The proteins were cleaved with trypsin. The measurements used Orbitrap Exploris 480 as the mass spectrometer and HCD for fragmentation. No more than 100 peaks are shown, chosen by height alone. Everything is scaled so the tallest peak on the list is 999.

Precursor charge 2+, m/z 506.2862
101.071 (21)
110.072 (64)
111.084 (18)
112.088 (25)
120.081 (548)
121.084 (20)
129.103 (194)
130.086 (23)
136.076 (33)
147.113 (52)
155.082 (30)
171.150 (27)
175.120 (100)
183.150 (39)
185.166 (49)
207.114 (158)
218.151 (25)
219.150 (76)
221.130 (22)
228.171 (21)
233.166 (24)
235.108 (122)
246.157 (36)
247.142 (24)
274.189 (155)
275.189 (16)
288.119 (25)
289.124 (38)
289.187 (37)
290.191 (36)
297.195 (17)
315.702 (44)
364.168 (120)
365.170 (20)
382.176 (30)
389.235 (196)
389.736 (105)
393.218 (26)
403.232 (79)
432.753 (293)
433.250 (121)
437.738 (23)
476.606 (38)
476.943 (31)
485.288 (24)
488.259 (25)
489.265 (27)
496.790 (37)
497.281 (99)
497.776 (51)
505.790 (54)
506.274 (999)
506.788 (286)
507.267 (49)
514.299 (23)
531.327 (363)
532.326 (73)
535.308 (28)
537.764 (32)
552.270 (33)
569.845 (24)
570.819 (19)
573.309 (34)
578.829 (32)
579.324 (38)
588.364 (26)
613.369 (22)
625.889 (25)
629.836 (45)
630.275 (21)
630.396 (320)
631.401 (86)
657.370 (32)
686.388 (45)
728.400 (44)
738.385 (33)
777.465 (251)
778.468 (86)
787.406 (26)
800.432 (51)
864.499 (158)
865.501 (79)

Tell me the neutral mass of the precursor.
1010.558 Da, calculated as (m/z − 1.00728) × 2.

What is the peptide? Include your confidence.
FSFVKEVR (0.99)

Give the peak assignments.
112.088	imm R-NH3
120.081	imm F
121.084	imm F 13C
175.120	y1
207.114	a2
228.171	int(VK)
235.108	b2
274.189	y2
315.702	y5²⁺
364.168	b3-H2O
365.170	b3-H2O 13C
382.176	b3
389.235	y6²⁺
389.736	y6²⁺ 13C
403.232	y3
432.753	y7²⁺
433.250	y7²⁺ 13C
497.281	p-H2O²⁺
497.776	p-NH3²⁺
514.299	y4-NH3
531.327	y4
532.326	y4 13C
613.369	y5-NH3
630.396	y5
631.401	y5 13C
738.385	b6
777.465	y6
778.468	y6 13C
864.499	y7
865.501	y7 13C